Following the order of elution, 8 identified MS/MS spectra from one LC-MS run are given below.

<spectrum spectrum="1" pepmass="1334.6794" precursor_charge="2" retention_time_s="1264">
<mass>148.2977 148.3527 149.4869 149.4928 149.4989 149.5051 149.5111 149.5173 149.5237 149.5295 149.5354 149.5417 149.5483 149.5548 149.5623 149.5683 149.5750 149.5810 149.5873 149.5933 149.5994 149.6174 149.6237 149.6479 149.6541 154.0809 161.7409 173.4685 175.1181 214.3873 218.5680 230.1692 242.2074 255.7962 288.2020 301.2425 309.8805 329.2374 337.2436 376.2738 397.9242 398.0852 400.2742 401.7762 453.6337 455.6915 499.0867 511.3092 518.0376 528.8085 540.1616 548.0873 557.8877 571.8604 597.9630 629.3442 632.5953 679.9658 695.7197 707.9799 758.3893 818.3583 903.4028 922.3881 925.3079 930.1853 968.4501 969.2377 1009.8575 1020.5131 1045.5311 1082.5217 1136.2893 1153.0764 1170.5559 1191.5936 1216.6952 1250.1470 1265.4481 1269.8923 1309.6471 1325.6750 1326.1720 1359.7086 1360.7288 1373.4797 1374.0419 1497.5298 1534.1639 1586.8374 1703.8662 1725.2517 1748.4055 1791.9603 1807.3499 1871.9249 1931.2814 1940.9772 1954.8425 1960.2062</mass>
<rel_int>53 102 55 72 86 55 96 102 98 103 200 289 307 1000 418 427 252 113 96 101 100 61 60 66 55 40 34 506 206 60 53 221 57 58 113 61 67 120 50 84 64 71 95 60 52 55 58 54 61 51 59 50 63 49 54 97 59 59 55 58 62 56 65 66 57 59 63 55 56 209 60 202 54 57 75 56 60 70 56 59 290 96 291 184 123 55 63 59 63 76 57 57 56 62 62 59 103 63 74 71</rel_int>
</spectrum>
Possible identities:
* [TMT6plex]-VAGGDEEK[TMT6plex]DLNPNQYYEIR - 90%
Precursor mass error: -3.9 ppm | Taxon: Chaetomium thermophilum | Order not fixed by the main ion series: G3-D5, E7-D9, L10-N11, P12-E17
Fragment matches: 175.1181 is y1, 230.1692 is cleaved tag, 288.2020 is y2, 301.2425 is a1, 329.2374 is b1, 400.2742 is b2, 629.3442 is b5, 758.3893 is b6, 968.4501 is y7-NH3, 1020.5131 is y14^2, 1082.5217 is y8, 1170.5559 is y18^2, 1309.6471 is y10, 1325.6750 is prec-H2O^2, 1326.1720 is prec-NH3^2, 1359.7086 is b9, 1586.8374 is b11

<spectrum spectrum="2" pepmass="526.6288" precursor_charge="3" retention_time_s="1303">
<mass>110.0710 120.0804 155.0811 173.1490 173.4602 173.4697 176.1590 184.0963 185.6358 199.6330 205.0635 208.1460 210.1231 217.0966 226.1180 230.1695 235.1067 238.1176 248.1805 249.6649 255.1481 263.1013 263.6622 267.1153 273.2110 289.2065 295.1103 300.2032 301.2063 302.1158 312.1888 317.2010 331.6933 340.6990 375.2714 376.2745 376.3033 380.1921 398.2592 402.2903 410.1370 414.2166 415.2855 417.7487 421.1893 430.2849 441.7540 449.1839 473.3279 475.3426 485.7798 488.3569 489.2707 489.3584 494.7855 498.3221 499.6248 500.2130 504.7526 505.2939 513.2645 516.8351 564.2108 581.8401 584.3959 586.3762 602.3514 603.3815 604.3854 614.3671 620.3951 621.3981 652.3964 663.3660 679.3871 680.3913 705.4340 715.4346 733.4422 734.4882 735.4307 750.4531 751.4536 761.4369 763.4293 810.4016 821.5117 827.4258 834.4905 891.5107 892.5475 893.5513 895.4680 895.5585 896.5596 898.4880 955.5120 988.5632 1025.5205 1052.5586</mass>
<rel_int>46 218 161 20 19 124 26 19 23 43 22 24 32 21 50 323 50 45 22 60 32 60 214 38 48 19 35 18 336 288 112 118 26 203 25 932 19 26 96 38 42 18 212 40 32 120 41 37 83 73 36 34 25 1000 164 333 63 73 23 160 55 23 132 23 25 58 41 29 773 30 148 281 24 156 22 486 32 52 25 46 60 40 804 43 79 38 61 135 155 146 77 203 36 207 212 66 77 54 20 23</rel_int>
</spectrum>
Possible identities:
* [TMT6plex]-APQPGM[Oxidation]FDLK[TMT6plex] - 99%
Precursor mass error: -2.7 ppm | Taxon: Chaetomium thermophilum | Order not fixed by the main ion series: none
Fragment matches: 120.0804 is imm. F, 155.0811 is internal-PG, 205.0635 is internal-GM[Oxidation], 226.1180 is internal-PQ, 230.1695 is cleaved tag, 235.1067 is internal-FD-CO, 263.1013 is internal-FD, 267.1153 is internal-M[Oxidation]F-CO, 273.2110 is a1, 295.1103 is internal-M[Oxidation]F, 301.2063 is b1, 302.1158 is internal-PGM[Oxidation], 376.2745 is y1, 380.1921 is internal-PQPG, 398.2592 is b2, 410.1370 is internal-M[Oxidation]FD, 449.1839 is internal-PGM[Oxidation]F, 489.3584 is y2, 498.3221 is a3, 505.2939 is prec-CH4SO^3, 564.2108 is internal-PGM[Oxidation]FD, 586.3762 is y3-H2O, 604.3854 is y3, 652.3964 is a5, 663.3660 is b5-NH3, 680.3913 is b5, 733.4422 is y4-H2O, 751.4536 is y4, 763.4293 is b6-CH4SO, 810.4016 is b6-NH3, 827.4258 is b6, 834.4905 is y5-CH4SO, 891.5107 is y6-CH4SO, 898.4880 is y5, 955.5120 is y6, 988.5632 is y7-CH4SO, 1025.5205 is b8-CH4SO, 1052.5586 is y7

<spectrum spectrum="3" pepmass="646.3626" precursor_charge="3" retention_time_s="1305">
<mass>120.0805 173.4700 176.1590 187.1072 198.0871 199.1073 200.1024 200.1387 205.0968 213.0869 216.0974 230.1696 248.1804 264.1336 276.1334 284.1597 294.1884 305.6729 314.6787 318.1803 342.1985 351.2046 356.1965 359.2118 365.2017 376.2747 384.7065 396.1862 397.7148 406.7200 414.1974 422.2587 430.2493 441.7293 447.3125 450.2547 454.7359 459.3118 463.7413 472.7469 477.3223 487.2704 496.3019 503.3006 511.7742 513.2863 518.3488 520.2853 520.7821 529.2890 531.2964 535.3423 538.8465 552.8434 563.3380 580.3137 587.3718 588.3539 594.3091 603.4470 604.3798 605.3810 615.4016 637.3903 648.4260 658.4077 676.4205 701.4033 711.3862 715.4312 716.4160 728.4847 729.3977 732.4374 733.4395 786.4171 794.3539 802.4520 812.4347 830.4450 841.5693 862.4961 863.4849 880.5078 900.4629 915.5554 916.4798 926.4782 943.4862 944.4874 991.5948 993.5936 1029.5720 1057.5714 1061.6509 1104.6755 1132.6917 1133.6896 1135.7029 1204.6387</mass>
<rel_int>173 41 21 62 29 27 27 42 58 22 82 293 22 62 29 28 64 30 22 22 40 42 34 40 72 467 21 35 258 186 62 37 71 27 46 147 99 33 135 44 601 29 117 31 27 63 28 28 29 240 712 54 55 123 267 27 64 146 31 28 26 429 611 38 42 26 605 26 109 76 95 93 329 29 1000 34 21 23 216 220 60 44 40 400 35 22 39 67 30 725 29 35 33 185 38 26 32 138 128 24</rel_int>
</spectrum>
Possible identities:
* [TMT6plex]-EATPTTNLFGAQTK[TMT6plex] - 99%
Precursor mass error: -0.6 ppm | Taxon: Chaetomium thermophilum | Order not fixed by the main ion series: P4-T5
Fragment matches: 120.0805 is imm. F, 198.0871 is internal-TN-H2O, 199.1073 is internal-TP, 200.1024 is internal-AQ, 205.0968 is internal-FG, 216.0974 is internal-TN, 230.1696 is cleaved tag, 276.1334 is internal-FGA, 294.1884 is y3-H2O^2, 318.1803 is internal-LFG, 359.2118 is b1, 376.2747 is y1, 414.1974 is internal-PTTN, 430.2493 is b2, 459.3118 is y2-H2O, 477.3223 is y2, 503.3006 is a3, 513.2863 is b3-H2O, 531.2964 is b3, 587.3718 is y3-H2O, 588.3539 is y3-NH3, 605.3810 is y3, 658.4077 is y4-H2O, 676.4205 is y4, 701.4033 is a5, 711.3862 is b5-H2O, 715.4312 is y5-H2O, 716.4160 is y5-NH3, 729.3977 is b5, 733.4395 is y5, 802.4520 is a6, 812.4347 is b6-H2O, 830.4450 is b6, 862.4961 is y6-H2O, 863.4849 is y6-NH3, 880.5078 is y6, 926.4782 is b7-H2O, 944.4874 is b7, 993.5936 is y7, 1029.5720 is a8, 1057.5714 is b8, 1204.6387 is b9

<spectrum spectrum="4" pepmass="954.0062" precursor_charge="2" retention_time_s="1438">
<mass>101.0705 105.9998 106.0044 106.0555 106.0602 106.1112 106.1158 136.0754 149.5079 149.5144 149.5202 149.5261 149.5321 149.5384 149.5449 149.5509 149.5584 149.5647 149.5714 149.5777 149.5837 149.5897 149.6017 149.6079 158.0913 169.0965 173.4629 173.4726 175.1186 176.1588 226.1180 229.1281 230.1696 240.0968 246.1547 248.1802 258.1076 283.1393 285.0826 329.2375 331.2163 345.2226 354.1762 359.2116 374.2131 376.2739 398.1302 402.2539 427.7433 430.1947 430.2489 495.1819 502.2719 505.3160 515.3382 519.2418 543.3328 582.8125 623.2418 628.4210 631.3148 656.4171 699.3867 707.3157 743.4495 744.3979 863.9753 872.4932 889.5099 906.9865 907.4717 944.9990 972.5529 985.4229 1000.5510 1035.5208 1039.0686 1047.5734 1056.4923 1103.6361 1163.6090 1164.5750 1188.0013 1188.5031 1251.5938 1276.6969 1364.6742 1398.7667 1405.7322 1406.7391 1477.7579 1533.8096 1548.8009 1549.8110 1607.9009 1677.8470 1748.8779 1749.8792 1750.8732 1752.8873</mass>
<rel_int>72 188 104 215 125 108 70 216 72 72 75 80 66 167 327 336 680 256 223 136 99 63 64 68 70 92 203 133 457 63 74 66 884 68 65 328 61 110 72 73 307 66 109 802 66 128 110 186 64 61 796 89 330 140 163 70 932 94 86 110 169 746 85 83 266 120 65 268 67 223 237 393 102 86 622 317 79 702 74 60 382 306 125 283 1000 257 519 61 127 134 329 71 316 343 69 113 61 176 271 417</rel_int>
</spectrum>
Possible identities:
* [TMT6plex]-EALLSEQYIEQQAR - 99%
Precursor mass error: -1.1 ppm | Taxon: Chaetomium thermophilum | Order not fixed by the main ion series: none
Fragment matches: 101.0705 is imm. Q, 136.0754 is imm. Y, 158.0913 is y1-NH3, 175.1186 is y1, 229.1281 is y2-NH3, 230.1696 is cleaved tag, 240.0968 is internal-EQ-H2O, 246.1547 is y2, 258.1076 is internal-EQ, 331.2163 is a1, 359.2116 is b1, 374.2131 is y3, 402.2539 is a2, 430.2489 is b2, 502.2719 is y4, 515.3382 is a3, 543.3328 is b3, 628.4210 is a4, 631.3148 is y5, 656.4171 is b4, 743.4495 is b5, 744.3979 is y6, 872.4932 is b6, 944.9990 is prec-H2O^2, 972.5529 is a7, 1000.5510 is b7, 1035.5208 is y8, 1163.6090 is b8, 1251.5938 is y10, 1276.6969 is b9, 1364.6742 is y11, 1405.7322 is b10, 1406.7391 is b10 13C, 1477.7579 is y12, 1533.8096 is b11, 1548.8009 is y13, 1549.8110 is y13 13C

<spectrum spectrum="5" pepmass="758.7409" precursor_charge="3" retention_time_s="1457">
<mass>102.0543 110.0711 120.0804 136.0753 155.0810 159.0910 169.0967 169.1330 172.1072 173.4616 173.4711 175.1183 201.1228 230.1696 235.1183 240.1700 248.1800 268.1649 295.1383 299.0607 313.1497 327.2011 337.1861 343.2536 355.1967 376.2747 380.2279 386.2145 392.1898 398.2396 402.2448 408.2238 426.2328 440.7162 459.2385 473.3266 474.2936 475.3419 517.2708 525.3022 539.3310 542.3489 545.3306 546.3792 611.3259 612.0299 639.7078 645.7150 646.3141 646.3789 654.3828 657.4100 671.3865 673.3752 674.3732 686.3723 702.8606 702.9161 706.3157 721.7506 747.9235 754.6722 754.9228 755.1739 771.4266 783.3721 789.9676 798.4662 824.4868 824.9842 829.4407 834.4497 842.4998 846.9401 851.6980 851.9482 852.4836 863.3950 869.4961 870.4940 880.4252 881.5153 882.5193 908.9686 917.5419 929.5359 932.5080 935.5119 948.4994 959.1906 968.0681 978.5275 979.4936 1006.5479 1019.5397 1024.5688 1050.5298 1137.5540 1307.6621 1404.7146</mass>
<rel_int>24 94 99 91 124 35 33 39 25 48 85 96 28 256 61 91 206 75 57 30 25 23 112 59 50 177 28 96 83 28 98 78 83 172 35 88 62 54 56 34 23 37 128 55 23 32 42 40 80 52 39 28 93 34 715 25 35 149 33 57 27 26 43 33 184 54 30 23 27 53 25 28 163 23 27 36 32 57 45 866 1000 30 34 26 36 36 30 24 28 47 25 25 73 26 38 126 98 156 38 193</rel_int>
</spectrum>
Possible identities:
* [TMT6plex]-LMAEPVPGISAVPHEDNLR - 99%
Precursor mass error: -1.4 ppm | Taxon: Chaetomium thermophilum | Order not fixed by the main ion series: N17-L18
Fragment matches: 102.0543 is imm. E, 110.0711 is imm. H, 155.0810 is internal-PG, 175.1183 is y1, 201.1228 is internal-IS, 230.1696 is cleaved tag, 235.1183 is internal-PH, 268.1649 is internal-PGI, 343.2536 is b1, 355.1967 is internal-PGIS, 392.1898 is y6^2, 402.2448 is y3, 426.2328 is internal-PGISA, 440.7162 is y7^2, 474.2936 is b2, 517.2708 is y4, 525.3022 is internal-PGISAV, 545.3306 is b3, 646.3141 is y5, 646.3789 is a4, 674.3732 is b4, 702.8606 is y13^2, 706.3157 is internal-PHEDNL, 771.4266 is b5, 783.3721 is y6, 842.4998 is a6, 852.4836 is b6-H2O, 863.3950 is y7-NH3, 870.4940 is b6, 880.4252 is y7, 979.4936 is y8, 1006.5479 is b8-H2O, 1024.5688 is b8, 1050.5298 is y9, 1137.5540 is y10, 1307.6621 is y12, 1404.7146 is y13

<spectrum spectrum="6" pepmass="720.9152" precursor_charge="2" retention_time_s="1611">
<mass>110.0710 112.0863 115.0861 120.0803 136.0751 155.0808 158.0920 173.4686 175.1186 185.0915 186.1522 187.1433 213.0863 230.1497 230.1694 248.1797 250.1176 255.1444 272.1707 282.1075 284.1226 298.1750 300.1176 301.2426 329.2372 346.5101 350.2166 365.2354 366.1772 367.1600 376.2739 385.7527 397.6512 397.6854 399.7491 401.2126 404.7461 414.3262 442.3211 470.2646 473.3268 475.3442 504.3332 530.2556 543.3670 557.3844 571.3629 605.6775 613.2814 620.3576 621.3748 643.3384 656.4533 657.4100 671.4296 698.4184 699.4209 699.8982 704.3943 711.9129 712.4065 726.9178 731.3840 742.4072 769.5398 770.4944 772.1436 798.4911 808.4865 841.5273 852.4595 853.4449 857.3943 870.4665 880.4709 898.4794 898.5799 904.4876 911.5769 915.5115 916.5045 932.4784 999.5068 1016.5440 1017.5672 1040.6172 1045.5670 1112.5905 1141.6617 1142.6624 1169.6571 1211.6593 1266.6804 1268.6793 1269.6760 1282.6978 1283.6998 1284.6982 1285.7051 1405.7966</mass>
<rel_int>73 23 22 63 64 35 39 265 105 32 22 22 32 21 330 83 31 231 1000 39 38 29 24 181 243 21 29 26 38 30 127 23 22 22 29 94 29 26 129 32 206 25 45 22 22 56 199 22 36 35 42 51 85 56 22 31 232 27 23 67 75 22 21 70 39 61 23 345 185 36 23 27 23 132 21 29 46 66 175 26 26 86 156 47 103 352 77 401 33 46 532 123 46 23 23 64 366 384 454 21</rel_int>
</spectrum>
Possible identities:
* [TMT6plex]-VLEQVLEEPR - 99%
Precursor mass error: -2.0 ppm | Taxon: Chaetomium thermophilum | Order not fixed by the main ion series: none
Fragment matches: 112.0863 is imm. R-NH3, 158.0920 is y1-NH3, 175.1186 is y1, 230.1694 is cleaved tag, 255.1444 is y2-NH3, 272.1707 is y2, 301.2426 is a1, 329.2372 is b1, 401.2126 is y3, 414.3262 is a2, 442.3211 is b2, 530.2556 is y4, 543.3670 is a3, 571.3629 is b3, 643.3384 is y5, 671.4296 is a4, 699.4209 is b4, 711.9129 is prec-H2O^2, 712.4065 is prec-NH3^2, 742.4072 is y6, 770.4944 is a5, 798.4911 is b5, 852.4595 is y7-H2O, 853.4449 is y7-NH3, 870.4665 is y7, 911.5769 is b6, 999.5068 is y8, 1040.6172 is b7, 1112.5905 is y9, 1141.6617 is a8, 1142.6624 is a8 13C, 1169.6571 is b8

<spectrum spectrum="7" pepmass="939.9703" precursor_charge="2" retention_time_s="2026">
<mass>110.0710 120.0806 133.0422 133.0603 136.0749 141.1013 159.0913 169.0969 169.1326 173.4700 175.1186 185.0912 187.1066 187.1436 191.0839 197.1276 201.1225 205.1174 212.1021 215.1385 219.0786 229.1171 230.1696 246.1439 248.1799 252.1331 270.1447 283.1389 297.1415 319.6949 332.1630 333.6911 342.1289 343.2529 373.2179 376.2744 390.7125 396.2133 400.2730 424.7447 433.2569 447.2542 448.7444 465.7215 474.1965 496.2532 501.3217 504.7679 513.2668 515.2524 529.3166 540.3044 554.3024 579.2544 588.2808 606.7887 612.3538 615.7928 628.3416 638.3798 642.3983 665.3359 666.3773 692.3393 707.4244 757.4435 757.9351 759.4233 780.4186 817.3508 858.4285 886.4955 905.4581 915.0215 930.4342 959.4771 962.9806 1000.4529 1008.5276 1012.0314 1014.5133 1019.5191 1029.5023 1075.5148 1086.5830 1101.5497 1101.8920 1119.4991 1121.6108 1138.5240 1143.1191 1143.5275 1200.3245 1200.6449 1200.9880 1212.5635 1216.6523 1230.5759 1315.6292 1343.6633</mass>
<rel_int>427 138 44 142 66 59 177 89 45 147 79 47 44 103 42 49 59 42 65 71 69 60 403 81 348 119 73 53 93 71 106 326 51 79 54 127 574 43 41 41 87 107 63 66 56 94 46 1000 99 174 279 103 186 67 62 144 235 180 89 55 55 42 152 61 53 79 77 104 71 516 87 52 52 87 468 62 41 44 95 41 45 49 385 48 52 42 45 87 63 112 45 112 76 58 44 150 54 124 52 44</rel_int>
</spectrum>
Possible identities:
* [TMT6plex]-ENDNDIVNSIM[Oxidation]ALSV - 99%
Precursor mass error: +0.9 ppm | Taxon: Chaetomium thermophilum | Order not fixed by the main ion series: E1-D3, N4-D5, N8-S9, M11-L13, S14-V15
Fragment matches: 187.1066 is y2-H2O, 205.1174 is y2, 230.1696 is cleaved tag, 588.2808 is b3, 817.3508 is b5, 930.4342 is b6, 1029.5023 is b7, 1212.5635 is b9-H2O, 1230.5759 is b9, 1343.6633 is b10

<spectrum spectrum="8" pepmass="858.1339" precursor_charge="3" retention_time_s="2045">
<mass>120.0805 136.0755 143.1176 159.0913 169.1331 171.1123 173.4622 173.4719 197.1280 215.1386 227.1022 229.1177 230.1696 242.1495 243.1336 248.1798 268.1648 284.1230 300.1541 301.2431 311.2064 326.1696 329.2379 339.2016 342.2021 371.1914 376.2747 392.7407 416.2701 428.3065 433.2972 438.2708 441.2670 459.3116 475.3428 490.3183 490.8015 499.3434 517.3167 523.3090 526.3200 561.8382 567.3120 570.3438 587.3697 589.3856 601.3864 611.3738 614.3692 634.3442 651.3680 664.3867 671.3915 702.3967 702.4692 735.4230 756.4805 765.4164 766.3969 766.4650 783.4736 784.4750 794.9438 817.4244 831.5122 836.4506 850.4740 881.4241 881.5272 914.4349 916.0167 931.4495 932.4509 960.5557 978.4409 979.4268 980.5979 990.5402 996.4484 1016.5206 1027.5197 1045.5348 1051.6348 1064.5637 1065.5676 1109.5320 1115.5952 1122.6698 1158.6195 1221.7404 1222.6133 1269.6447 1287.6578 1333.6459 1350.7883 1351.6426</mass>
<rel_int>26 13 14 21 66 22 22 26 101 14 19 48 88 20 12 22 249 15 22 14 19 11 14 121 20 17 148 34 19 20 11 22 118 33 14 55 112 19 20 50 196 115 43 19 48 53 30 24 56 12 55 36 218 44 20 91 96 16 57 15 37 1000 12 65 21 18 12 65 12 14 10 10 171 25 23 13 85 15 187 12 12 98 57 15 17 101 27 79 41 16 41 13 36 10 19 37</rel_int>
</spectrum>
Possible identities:
* [TMT6plex]-VVADGIPVAAVELLDDDQM[Oxidation]K[TMT6plex] - 99%
Precursor mass error: -2.8 ppm | Taxon: Chaetomium thermophilum | Order not fixed by the main ion series: none
Fragment matches: 143.1176 is internal-VA-CO, 169.1331 is internal-PV-CO, 171.1123 is internal-VA, 197.1280 is internal-PV, 215.1386 is internal-EL-CO, 229.1177 is internal-VE, 230.1696 is cleaved tag, 242.1495 is internal-VAA, 243.1336 is internal-EL, 268.1648 is internal-GIP, 300.1541 is internal-AVE, 301.2431 is a1, 329.2379 is b1, 339.2016 is internal-PVAA, 342.2021 is internal-VEL, 371.1914 is internal-AAVE, 376.2747 is y1, 428.3065 is b2, 438.2708 is internal-PVAAV, 459.3116 is y2-CH4SO, 499.3434 is b3, 523.3090 is y2, 567.3120 is internal-PVAAVE, 587.3697 is y3-CH4SO, 614.3692 is b4, 634.3442 is y3-NH3, 651.3680 is y3, 671.3915 is b5, 702.3967 is y4-CH4SO, 756.4805 is a6, 766.3969 is y4, 766.4650 is b6-H2O, 784.4750 is b6, 817.4244 is y5-CH4SO, 881.4241 is y5, 881.5272 is b7, 932.4509 is y6-CH4SO, 978.4409 is y6-H2O, 979.4268 is y6-NH3, 980.5979 is b8, 996.4484 is y6, 1045.5348 is y7-CH4SO, 1051.6348 is b9, 1109.5320 is y7, 1122.6698 is b10, 1158.6195 is y8-CH4SO, 1221.7404 is b11, 1222.6133 is y8, 1287.6578 is y9-CH4SO, 1333.6459 is y9-H2O, 1350.7883 is b12

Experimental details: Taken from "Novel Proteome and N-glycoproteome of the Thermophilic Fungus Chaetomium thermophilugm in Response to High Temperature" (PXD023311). The material is from Thermochaetoides thermophila. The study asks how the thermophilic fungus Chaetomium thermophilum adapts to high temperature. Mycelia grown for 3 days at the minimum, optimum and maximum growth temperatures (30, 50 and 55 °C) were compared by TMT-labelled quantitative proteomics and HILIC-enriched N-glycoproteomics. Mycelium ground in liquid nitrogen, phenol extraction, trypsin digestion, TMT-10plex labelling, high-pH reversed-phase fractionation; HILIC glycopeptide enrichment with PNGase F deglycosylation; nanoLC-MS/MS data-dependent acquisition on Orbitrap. The proteins were cleaved with trypsin. Precursors were fragmented using HCD; instrument: Q Exactive Plus.